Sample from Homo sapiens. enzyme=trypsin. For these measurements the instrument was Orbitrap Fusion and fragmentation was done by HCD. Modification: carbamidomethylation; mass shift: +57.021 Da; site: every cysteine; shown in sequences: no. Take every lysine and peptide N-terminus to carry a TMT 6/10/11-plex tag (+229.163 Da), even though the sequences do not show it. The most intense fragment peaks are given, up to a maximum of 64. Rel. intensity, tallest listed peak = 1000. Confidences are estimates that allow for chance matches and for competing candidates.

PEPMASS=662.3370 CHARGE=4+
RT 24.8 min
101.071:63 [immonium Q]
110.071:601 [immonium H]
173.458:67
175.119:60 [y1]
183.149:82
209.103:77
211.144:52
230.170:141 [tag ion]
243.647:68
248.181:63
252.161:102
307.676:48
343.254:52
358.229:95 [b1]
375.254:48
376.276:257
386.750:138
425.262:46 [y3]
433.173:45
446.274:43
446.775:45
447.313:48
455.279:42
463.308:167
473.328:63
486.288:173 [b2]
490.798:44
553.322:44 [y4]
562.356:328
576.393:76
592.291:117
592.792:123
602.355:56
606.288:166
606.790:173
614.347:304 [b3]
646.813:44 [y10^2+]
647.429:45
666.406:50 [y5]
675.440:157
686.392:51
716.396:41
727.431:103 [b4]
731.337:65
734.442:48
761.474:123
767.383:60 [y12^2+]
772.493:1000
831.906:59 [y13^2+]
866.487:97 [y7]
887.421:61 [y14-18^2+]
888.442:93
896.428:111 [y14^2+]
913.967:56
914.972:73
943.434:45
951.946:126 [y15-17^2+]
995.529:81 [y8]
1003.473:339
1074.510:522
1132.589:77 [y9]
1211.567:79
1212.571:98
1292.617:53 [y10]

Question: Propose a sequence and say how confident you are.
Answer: {"QQQLQEELQCHEAELQHLR": 0.99}

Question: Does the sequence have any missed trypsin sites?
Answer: No, none.

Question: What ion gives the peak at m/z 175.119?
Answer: Ion: y1. m/z: 175.119. Corresponds to the last residue (R), charge 1+.

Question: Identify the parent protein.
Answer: Coiled-coil domain-containing protein 136 (CCDC136, Q96JN2), residues 443 to 461.

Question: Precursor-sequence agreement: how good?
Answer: The deviation from the calculated m/z of 662.3368 is +0.2 ppm.